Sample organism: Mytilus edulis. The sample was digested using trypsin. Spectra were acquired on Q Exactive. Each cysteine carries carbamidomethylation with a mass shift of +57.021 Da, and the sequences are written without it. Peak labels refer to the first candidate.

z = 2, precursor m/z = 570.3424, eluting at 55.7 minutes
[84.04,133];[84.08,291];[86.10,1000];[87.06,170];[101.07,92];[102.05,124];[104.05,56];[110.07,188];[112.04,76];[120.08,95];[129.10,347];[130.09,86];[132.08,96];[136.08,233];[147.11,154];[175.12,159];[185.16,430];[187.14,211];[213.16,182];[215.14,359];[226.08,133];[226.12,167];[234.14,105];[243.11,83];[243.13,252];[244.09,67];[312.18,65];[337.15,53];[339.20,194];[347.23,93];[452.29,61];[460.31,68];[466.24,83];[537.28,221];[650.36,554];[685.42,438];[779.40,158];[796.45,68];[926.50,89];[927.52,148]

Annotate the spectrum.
[(147.11, "y_1+"), (234.14, "y_2+"), (347.23, "y_3+"), (460.31, "y_4+"), (685.42, "y_6+"), (927.52, "y_8+"), (213.16, "b_2+"), (129.10, "y_1-H2O+"), (130.09, "y_1-NH3+"), (796.45, "y_7-NH3+"), (185.16, "a_2+"), (339.20, "internal-PQI"), (452.29, "internal-PQIL"), (84.04, "imm. Q-NH3"), (84.08, "imm. K-NH3"), (86.10, "imm. L/I"), (87.06, "imm. N"), (101.07, "imm. Q")]

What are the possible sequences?
VLNQPQILSK
Confidence: very high, 99%